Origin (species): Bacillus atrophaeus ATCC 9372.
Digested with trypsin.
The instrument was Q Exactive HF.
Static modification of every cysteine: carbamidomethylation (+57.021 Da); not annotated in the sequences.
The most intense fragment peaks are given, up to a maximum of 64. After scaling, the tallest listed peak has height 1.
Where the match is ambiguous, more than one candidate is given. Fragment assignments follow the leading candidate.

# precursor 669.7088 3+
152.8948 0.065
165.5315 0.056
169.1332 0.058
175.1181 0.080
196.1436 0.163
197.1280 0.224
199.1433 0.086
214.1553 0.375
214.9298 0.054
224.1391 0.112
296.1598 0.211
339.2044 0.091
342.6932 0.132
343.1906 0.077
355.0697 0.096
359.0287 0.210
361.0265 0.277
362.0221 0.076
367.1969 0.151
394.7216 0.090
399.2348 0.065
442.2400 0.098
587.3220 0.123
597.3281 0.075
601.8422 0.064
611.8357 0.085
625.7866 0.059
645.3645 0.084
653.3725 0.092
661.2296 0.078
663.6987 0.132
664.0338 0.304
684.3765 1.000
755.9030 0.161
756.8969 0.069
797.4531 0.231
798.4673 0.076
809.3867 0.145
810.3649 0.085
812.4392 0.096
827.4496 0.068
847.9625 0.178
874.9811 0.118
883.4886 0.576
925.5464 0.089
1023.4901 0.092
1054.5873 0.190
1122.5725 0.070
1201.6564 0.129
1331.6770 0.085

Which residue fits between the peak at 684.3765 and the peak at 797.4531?
For a gap of 113.0766, the match is leucine or isoleucine (L/I), with residue mass 113.0841.

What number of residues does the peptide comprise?
Its length is 18 residues.

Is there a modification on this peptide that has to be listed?
No reportable modification.

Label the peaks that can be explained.
175.1181 y1
587.3220 y5
684.3765 y6
342.6932 y6^2
797.4531 y7
399.2348 y7^2
925.5464 y8
1054.5873 y9
1201.6564 y10
755.9030 y13^2
812.4392 y14^2
847.9625 y15^2
883.4886 y16^2
874.9811 y16-17^2
224.1391 b2-18
296.1598 b3-17
367.1969 b4-17
394.7216 b8-18^2
653.3725 b12-18^2
214.1553 a2
663.6987 parent-18^3
664.0338 parent-17^3

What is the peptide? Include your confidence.
#1 QIAALTAHFEKLPAQVNR (99%)